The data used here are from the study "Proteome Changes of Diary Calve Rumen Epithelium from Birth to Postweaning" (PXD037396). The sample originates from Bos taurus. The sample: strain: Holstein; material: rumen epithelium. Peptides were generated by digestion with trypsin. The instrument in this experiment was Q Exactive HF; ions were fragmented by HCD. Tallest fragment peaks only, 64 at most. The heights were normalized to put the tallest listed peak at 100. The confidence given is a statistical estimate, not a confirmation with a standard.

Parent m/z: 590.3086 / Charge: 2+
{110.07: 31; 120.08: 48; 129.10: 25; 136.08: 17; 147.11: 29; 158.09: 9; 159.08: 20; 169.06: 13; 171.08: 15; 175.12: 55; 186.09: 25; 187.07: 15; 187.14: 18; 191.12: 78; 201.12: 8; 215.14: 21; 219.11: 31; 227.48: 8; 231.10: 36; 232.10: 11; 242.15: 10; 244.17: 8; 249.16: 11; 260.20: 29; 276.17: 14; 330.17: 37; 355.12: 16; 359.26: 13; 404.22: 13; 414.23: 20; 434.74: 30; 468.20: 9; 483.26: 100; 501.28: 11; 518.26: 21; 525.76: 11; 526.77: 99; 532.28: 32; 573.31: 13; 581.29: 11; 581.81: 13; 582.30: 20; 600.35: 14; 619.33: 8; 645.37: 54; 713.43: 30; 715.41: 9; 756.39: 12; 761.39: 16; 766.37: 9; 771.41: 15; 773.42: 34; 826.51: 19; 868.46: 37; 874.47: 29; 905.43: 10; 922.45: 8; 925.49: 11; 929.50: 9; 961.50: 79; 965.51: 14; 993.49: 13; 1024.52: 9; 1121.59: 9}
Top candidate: AFSTQLQQTR
Chance of being right: 0.99
Also possible: none
Monoisotopic mass: 1178.6044 Da
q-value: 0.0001
Protein match: Laminin subunit beta 3 (LAMB3, F1MMK1)
Position in protein: 841-850
Protein's organism: Bos taurus
Neutral mass: 1178.603 Da
Peak labels:
{110.07: 31 = unassigned; 120.08: 48 = Imm-F; 129.10: 25 = unassigned; 136.08: 17 = unassigned; 147.11: 29 = unassigned; 158.09: 9 = y1-NH3; 159.08: 20 = unassigned; 169.06: 13 = unassigned; 171.08: 15 = unassigned; 175.12: 55 = y1; 186.09: 25 = unassigned; 187.07: 15 = unassigned; 187.14: 18 = unassigned; 191.12: 78 = a2; 201.12: 8 = unassigned; 215.14: 21 = unassigned; 219.11: 31 = b2; 227.48: 8 = unassigned; 231.10: 36 = unassigned; 232.10: 11 = unassigned; 242.15: 10 = unassigned; 244.17: 8 = unassigned; 249.16: 11 = unassigned; 260.20: 29 = unassigned; 276.17: 14 = y2; 330.17: 37 = unassigned; 355.12: 16 = unassigned; 359.26: 13 = unassigned; 404.22: 13 = y3; 414.23: 20 = unassigned; 434.74: 30 = unassigned; 468.20: 9 = unassigned; 483.26: 100 = unassigned; 501.28: 11 = unassigned; 518.26: 21 = unassigned; 525.76: 11 = unassigned; 526.77: 99 = unassigned; 532.28: 32 = y4; 573.31: 13 = unassigned; 581.29: 11 = unassigned; 581.81: 13 = unassigned; 582.30: 20 = unassigned; 600.35: 14 = unassigned; 619.33: 8 = unassigned; 645.37: 54 = y5; 713.43: 30 = unassigned; 715.41: 9 = unassigned; 756.39: 12 = y6-NH3; 761.39: 16 = unassigned; 766.37: 9 = unassigned; 771.41: 15 = unassigned; 773.42: 34 = y6; 826.51: 19 = unassigned; 868.46: 37 = unassigned; 874.47: 29 = y7; 905.43: 10 = unassigned; 922.45: 8 = unassigned; 925.49: 11 = unassigned; 929.50: 9 = unassigned; 961.50: 79 = y8; 965.51: 14 = unassigned; 993.49: 13 = unassigned; 1024.52: 9 = unassigned; 1121.59: 9 = unassigned}